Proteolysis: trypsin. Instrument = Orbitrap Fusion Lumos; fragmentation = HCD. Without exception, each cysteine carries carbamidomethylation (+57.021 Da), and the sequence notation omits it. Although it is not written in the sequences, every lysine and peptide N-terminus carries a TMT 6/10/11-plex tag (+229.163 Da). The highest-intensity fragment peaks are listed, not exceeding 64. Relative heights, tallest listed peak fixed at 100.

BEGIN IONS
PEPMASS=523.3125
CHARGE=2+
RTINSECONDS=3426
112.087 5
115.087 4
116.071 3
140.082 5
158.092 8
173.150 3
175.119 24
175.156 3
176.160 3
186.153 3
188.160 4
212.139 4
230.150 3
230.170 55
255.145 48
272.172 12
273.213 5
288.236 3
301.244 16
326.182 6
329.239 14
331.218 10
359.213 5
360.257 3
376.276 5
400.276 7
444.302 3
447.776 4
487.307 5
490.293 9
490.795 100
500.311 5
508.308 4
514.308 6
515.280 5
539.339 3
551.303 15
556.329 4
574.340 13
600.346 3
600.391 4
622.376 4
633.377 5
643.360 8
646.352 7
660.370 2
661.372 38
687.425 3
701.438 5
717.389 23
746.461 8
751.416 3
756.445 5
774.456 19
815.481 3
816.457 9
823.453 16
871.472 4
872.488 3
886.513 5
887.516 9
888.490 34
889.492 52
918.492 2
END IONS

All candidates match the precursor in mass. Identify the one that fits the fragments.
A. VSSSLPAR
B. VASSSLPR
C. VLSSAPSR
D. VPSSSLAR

B fits best. Tally of matched b and y ions: 4 for A, 10 for B, 5 for C and 4 for D.

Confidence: very strong
Labelled peaks:
| m/z | ion |
|---|---|
| 112.087 | immonium R-NH3 |
| 158.092 | y1-NH3 |
| 175.119 | y1 |
| 230.170 | cleaved tag |
| 255.145 | y2-NH3 |
| 272.172 | y2 |
| 301.244 | a1 |
| 329.239 | b1 |
| 400.276 | b2 |
| 487.307 | b3 |
| 514.308 | p-H2O^2 |
| 556.329 | b4-H2O |
| 574.340 | b4 |
| 633.377 | a5 |
| 643.360 | b5-H2O |
| 646.352 | y6 |
| 661.372 | b5 |
| 717.389 | y7 |
| 746.461 | a6 |
| 756.445 | b6-H2O |
| 774.456 | b6 |